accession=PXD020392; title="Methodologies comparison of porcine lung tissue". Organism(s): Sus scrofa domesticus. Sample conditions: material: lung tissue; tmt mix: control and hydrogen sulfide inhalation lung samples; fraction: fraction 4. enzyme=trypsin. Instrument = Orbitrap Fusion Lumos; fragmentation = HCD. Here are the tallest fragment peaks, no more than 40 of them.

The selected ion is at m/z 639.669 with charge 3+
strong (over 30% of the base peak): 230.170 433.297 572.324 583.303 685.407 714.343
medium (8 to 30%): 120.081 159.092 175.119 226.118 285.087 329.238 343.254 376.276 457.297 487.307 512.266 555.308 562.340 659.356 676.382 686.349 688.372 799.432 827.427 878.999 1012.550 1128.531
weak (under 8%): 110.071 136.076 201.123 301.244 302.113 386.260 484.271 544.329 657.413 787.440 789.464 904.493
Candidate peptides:
- [+229.1629]-D[-18.0106]GQAMLWDLNEGK[+229.1629] - 0.85
Modifications: a TMT 6/10/11-plex tag on the N-terminus, dehydration on D1 and a TMT 6/10/11-plex tag on K13
Theoretical neutral mass: 1915.9868 Da
Intensity explained: 62%
Bonds covered: 10 of 12
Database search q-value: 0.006
Protein match: Small ribosomal subunit protein RACK1 (RACK1, P63246)
Position in protein: 213-225
Protein's organism: Sus scrofa
Stretches of unproven order: D1-Q3
Marked peaks: 376.276 y1, 433.297 y2, 562.340 y3, 676.382 y4, 789.464 y5, 904.493 y6, 512.266 b3, 583.303 b4, 714.343 b5, 827.427 b6, 1128.531 b8, 544.329 y3-H2O, 659.356 y4-NH3, 484.271 a3, 555.308 a4, 686.349 a5, 799.432 a6, 302.113 int WD, 159.092 imm. W, 230.170 cleaved tag